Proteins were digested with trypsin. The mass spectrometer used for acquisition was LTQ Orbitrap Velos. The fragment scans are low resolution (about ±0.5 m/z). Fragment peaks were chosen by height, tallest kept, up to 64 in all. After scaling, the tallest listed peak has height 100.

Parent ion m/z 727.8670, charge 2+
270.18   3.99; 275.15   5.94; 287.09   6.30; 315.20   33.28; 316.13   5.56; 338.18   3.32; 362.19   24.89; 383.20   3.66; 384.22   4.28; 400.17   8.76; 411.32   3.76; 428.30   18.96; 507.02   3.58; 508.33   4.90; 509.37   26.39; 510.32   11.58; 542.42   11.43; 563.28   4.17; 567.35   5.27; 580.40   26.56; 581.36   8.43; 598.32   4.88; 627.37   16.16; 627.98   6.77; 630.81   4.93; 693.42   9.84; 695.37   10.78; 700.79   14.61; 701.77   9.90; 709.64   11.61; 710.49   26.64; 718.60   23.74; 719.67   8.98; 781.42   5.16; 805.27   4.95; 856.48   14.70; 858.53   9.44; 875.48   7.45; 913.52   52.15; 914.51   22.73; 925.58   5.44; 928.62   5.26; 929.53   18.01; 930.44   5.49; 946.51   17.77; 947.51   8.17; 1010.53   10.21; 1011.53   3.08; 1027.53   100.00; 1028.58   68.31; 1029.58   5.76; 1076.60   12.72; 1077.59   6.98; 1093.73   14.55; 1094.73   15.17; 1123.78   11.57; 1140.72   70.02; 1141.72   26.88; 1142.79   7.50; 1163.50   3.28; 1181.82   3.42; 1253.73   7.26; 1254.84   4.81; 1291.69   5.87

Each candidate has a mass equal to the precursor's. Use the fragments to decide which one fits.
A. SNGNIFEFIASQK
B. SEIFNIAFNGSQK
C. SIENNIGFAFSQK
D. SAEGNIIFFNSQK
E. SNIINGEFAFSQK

The answer is SNIINGEFAFSQK, option E.

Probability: 99%
Peaks accounted for: 275.15 = y(2); 362.19 = y(3); 509.37 = y(4); 580.40 = y(5); 856.48 = y(7); 913.52 = y(8); 1027.53 = y(9); 1140.72 = y(10); 1253.73 = y(11); 627.37 = y(11)^2+; 315.20 = b(3); 428.30 = b(4); 542.42 = b(5); 875.48 = b(8); 946.51 = b(9); 1093.73 = b(10); 563.28 = y(5)-NH3; 1010.53 = y(9)-NH3; 411.32 = b(4)-NH3; 858.53 = b(8)-NH3; 928.62 = b(9)-H2O; 929.53 = b(9)-NH3; 1076.60 = b(10)-NH3; 1163.50 = b(11)-NH3; 1291.69 = b(12)-NH3; 287.09 = a(3); 710.49 = b(7)-H2O or y(6)-NH3; 510.32 = y(4) isotope; 914.51 = y(8) isotope; 930.44 = b(9)-NH3 isotope; 947.51 = b(9) isotope; 1011.53 = y(9)-NH3 isotope; 1028.58 = y(9) isotope; 1077.59 = b(10)-NH3 isotope; 1141.72 = y(10) isotope; 1254.84 = y(11) isotope